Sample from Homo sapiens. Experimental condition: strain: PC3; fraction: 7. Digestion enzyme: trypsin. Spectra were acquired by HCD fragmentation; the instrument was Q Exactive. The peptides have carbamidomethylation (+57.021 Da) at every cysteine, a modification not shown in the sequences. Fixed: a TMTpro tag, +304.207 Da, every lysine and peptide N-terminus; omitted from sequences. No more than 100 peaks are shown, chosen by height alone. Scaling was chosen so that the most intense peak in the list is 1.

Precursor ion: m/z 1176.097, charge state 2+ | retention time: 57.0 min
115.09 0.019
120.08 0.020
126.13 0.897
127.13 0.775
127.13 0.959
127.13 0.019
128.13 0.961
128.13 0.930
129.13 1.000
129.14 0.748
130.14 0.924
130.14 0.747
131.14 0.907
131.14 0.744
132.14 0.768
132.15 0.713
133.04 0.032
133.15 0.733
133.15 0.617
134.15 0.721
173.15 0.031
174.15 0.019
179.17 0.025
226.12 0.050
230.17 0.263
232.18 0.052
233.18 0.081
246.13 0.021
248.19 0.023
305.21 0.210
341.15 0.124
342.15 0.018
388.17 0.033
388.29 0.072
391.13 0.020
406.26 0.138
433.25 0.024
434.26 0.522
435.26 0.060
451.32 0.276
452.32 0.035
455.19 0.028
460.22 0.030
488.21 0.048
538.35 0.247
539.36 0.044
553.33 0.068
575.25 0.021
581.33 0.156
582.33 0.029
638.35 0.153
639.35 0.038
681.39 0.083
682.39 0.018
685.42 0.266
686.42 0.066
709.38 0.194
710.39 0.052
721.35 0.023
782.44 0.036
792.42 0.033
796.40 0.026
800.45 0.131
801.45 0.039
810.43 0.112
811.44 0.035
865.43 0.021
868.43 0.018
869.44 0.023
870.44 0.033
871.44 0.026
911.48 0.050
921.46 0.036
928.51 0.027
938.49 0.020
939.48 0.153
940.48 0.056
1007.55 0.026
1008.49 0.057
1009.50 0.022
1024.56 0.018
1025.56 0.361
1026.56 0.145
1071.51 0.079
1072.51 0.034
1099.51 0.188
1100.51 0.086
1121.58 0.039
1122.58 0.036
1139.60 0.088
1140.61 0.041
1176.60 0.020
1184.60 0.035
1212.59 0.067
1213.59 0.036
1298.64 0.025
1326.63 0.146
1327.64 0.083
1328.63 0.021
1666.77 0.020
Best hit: EFGATECINPQDFSK (very strong)
PTMs: only the fixed ones
Monoisotopic mass: 2350.1760 Da
Share of listed intensity explained: 95%
Backbone bonds with an ion: 14 of 14
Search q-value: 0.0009
Species: Homo sapiens
Residues the ladder does not order: none
What each peak is: 120.08 is immonium F | 126.13 is reporter ion | 127.13 is reporter ion | 127.13 is reporter ion | 127.13 is reporter ion | 128.13 is reporter ion | 128.13 is reporter ion | 129.13 is reporter ion | 129.14 is reporter ion | 130.14 is reporter ion | 130.14 is reporter ion | 131.14 is reporter ion | 131.14 is reporter ion | 132.14 is reporter ion | 132.15 is reporter ion | 133.04 is immonium C(cam) | 133.15 is reporter ion | 133.15 is reporter ion | 134.15 is reporter ion | 226.12 is int PQ | 305.21 is intact tag | 341.15 is int PQD | 342.15 is int PQD M+1 | 388.17 is int CIN | 391.13 is int TEC | 406.26 is a1 | 434.26 is b1 | 435.26 is b1 M+1 | 451.32 is y1 | 452.32 is y1 M+1 | 455.19 is int NPQD | 488.21 is int PQDF | 538.35 is y2 | 539.36 is y2 M+1 | 553.33 is a2 | 575.25 is int PQDFS | 581.33 is b2 | 582.33 is b2 M+1 | 638.35 is b3 | 639.35 is b3 M+1 | 681.39 is a4 | 682.39 is a4 M+1 | 685.42 is y3 | 686.42 is y3 M+1 | 709.38 is b4 | 710.39 is b4 M+1 | 782.44 is y4-H2O | 792.42 is b5-H2O | 800.45 is y4 | 801.45 is y4 M+1 | 810.43 is b5 | 811.44 is b5 M+1 | 911.48 is y5-NH3 | 921.46 is b6-H2O | 928.51 is y5 | 939.48 is b6 | 940.48 is b6 M+1 | 1007.55 is y6-H2O | 1025.56 is y6 | 1026.56 is y6 M+1 | 1071.51 is a7 | 1072.51 is a7 M+1 | 1099.51 is b7 | 1100.51 is b7 M+1 | 1121.58 is y7-H2O | 1122.58 is y7-H2O M+1 | 1139.60 is y7 | 1140.61 is y7 M+1 | 1184.60 is a8 | 1212.59 is b8 | 1213.59 is b8 M+1 | 1298.64 is a9 | 1326.63 is b9 | 1327.64 is b9 M+1 | 1328.63 is b9 M+2 | 1666.77 is b12